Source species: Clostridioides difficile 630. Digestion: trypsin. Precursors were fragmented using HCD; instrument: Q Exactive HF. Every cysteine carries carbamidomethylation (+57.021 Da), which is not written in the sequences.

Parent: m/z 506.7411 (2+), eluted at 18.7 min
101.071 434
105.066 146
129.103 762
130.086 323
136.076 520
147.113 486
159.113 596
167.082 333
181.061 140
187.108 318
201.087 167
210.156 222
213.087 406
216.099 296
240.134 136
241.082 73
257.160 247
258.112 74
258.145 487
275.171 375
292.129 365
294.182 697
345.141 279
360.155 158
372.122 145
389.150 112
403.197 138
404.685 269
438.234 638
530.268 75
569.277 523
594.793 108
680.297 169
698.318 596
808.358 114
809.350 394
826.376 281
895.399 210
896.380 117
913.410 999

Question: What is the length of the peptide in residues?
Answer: It contains 8 residues.

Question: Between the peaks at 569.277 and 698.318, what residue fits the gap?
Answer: Delta = 129.041; match: glutamate (E) (residue mass 129.043).

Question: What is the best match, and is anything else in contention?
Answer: VSQEMYQK (prob. 99%)

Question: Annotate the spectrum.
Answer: y1+ +K (147.113), y2+ +Q (275.171), y3+ +Y (438.234), y4+ +M (569.277), y5+ +E (698.318), y6+ +Q (826.376), y7+ +S (913.410), b2+ +VS (187.108), y1-H2O+ (129.103), y1-NH3+ (130.086), y2-H2O+ (257.160), y2-NH3+ (258.145), y6-NH3+ (809.350), y6-H2O++ (404.685), y7-H2O+ (895.399), y7-NH3+ (896.380), a2+ (159.113), int. SQ (216.099), int. YQ (292.129), int. SQE (345.141), int. QEM (389.150), Imm-Q (101.071), Imm-Y (136.076)

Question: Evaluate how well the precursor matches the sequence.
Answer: From the calculated m/z, 506.7420, an error of -1.9 ppm follows.

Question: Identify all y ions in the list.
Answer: y1, y2, y3, y4, y5, y6 and y7.